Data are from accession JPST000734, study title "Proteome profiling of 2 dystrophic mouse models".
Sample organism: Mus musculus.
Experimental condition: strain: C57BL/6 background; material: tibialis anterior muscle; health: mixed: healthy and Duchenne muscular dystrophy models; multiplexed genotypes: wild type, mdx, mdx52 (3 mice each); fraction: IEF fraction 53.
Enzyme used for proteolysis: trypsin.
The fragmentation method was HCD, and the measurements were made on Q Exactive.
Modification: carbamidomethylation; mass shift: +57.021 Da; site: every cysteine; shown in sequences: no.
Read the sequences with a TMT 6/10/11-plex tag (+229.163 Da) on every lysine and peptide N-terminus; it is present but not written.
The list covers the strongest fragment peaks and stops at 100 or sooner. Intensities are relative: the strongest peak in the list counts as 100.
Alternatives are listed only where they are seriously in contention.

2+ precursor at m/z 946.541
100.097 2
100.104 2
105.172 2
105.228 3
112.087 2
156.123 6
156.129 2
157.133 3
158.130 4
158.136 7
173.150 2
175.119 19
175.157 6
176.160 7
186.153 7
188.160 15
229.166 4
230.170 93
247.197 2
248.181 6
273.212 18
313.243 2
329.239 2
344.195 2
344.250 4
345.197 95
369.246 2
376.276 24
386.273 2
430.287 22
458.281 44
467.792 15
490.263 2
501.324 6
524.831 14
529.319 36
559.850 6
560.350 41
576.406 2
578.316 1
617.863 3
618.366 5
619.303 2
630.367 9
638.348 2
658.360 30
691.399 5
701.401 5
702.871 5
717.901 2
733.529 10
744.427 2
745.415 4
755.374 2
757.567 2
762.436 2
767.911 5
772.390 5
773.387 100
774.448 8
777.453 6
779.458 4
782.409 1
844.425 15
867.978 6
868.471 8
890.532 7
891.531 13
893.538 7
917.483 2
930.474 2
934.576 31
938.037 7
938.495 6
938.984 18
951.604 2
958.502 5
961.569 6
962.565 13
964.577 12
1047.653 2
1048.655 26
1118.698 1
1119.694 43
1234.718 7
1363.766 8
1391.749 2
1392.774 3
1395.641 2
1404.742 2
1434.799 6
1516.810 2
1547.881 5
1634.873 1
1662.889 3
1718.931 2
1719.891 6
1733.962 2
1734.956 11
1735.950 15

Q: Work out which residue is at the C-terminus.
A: The residue is lysine (K).

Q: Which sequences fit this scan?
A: DLAEDAPW[Dioxidation]KK
Certainty: 0.90

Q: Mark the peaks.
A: b5 (773.387), b1 (345.197), cleaved tag (230.170), b2 (458.281), y5 (1119.694), y5^2 (560.350), b3 (529.319), y3-NH3 (934.576), b4 (658.360), y4 (1048.655), y1 (376.276), a2 (430.287), b6 (844.425), y2 (733.529), a4 (630.367), y7 (1363.766), y9^2 (774.448), y6 (1234.718), y8 (1434.799), a3 (501.324), y9 (1547.881), y6^2 (617.863), y3 (951.604), y8^2 (717.901), int. APW[Dioxidation]K (744.427), b9 (1516.810), b5-H2O (755.374)

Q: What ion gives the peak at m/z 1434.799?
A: The peak at m/z 1434.799 is assigned to y8, which represents the last 8 residues (AEDAPWKK), charge 1+.